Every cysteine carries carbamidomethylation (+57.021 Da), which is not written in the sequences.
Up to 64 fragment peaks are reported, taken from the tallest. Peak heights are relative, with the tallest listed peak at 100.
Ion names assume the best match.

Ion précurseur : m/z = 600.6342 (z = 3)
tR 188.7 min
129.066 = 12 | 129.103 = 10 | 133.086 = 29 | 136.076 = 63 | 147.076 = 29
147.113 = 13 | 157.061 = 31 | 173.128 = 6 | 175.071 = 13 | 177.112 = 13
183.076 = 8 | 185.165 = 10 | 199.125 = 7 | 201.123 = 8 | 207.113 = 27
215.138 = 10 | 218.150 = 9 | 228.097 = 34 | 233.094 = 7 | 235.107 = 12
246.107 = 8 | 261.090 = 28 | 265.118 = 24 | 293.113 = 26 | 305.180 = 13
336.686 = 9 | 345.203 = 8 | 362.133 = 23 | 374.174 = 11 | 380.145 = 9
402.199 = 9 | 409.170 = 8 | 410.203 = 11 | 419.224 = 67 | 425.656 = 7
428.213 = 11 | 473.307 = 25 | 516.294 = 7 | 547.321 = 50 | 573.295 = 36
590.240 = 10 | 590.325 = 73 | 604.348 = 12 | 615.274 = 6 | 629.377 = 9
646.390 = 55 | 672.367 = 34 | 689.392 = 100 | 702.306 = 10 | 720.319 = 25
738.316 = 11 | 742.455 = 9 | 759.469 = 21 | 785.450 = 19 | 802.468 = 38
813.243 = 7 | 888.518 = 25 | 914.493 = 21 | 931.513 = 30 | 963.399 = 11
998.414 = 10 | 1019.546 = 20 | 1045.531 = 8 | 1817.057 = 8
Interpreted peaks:
y1 +K 147.113
y2 +A 218.150
y3 +S 305.180
y4 +N 419.224
y5 +K(carb) 590.325
y6 +V 689.392
y6^2+ 345.203
y7 +I 802.468
y8 +E 931.513
b2 +SS 175.071
b3 +A 246.107
b4 +Y 409.170
b9 998.414
y1-H2O 129.103
y2-NH3 201.123
y4-NH3 402.199
y5-NH3 573.295
y6-NH3 672.367
y6-NH3^2+ 336.686
y7-NH3 785.450
y8-NH3 914.493
y9-NH3 1045.531
b2-H2O 157.061
b3-H2O 228.097
b7-H2O 720.319
a2 147.076
internal AY-CO 207.113
internal ME-CO 233.094
internal AY 235.107
internal ME 261.090
internal YE-CO 265.118
internal YE 293.113
internal YES-H2O 362.133
internal LME 374.174
internal YES 380.145
Imm-Y 136.076
Potential peptides:
1. SSAYESLMEIVK(carb)NSAK | 99%
Mods: carbamylation on K12
Formula: C76H126N20O28S
Monoisotopic mass: 1798.8771 Da
Intensity explained: 68%
Bonds covered: 11 of 15
Protein's organism: Homo sapiens
Precursor neutral mass: 1798.881 Da
Order taken from the database: E5-M8

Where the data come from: Sample species: Homo sapiens. Recorded for this sample: strain: LoVo. Digestion: trypsin. Fragment ions were generated by HCD.